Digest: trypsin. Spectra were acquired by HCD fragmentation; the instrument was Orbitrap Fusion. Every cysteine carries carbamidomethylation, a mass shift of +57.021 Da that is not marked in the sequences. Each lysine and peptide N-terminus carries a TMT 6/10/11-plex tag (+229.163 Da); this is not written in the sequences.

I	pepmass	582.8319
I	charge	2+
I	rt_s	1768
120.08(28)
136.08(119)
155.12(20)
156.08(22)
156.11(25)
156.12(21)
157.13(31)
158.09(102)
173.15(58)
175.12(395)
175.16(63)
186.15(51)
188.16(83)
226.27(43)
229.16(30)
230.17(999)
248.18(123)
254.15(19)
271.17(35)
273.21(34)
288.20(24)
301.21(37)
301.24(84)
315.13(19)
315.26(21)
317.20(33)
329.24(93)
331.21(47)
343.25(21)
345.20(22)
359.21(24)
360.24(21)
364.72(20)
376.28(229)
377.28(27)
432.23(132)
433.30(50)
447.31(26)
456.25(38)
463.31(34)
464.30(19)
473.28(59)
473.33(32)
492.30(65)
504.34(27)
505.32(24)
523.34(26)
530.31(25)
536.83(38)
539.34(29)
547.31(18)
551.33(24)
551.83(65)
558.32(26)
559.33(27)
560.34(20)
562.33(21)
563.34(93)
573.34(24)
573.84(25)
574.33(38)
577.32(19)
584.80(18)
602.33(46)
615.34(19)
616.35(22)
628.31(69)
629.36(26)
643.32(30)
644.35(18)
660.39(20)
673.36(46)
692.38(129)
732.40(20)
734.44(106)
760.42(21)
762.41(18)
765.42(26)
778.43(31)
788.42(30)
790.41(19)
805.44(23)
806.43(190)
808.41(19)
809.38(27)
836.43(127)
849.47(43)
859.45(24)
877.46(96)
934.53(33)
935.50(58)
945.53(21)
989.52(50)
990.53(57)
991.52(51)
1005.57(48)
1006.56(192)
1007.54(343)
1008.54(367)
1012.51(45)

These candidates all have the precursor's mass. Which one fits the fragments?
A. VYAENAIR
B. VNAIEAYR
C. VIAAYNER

The answer is A, VYAENAIR. Matched b and y ion counts: 12 for A, 4 for B and 4 for C.

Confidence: 99%
Matched peaks:
mz,ion
136.08,imm Y
158.09,y1-17
175.12,y1
230.17,intact tag
271.17,y2-17
288.20,y2
301.24,a1
315.13,AEN internal
329.24,b1
456.25,y4-17
464.30,a2
473.28,y4
492.30,b2
563.34,b3
602.33,y5
673.36,y6
692.38,b4
778.43,a5
806.43,b5
836.43,y7
849.47,a6
859.45,b6-18
877.46,b6